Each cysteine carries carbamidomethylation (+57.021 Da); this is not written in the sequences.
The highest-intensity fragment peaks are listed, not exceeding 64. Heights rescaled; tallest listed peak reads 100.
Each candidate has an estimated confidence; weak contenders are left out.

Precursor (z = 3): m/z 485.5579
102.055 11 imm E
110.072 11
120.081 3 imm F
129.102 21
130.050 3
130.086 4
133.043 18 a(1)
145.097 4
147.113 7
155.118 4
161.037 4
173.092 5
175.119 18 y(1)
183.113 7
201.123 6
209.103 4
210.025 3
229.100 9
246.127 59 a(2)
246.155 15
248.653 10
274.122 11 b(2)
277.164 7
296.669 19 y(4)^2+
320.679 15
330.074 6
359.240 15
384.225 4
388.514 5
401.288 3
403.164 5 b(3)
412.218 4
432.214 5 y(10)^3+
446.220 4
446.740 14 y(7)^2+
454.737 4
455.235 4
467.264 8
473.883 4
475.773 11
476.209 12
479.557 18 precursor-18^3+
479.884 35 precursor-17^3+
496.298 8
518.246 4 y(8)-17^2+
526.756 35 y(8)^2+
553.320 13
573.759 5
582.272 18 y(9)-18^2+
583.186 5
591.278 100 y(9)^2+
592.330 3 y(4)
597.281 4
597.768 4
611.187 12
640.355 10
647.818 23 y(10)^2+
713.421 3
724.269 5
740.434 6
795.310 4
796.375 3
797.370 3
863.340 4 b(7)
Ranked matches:
1) CLECGKDFNRR - 0.99
Mods: only the fixed ones; Formula: C58H95N21O19S2; Monoisotopic mass: 1453.6555 Da; Precursor mass error: -2.5 ppm; Bond coverage: 6 of 10; Protein match: Zinc finger protein 460 (ZNF460, Q14592); Protein positions: 226-236; Taxon: Homo sapiens; Residues whose order the peaks leave open: G5-D7, F8-R10

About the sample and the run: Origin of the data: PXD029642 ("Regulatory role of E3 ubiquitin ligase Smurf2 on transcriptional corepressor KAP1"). Organism(s): Homo sapiens. Sample details: strain: HEK293T; material: cells; genotype: FLAG-KAP1 overexpression. The proteins underwent trypsin digestion. For these measurements the instrument was Q Exactive and fragmentation was done by HCD.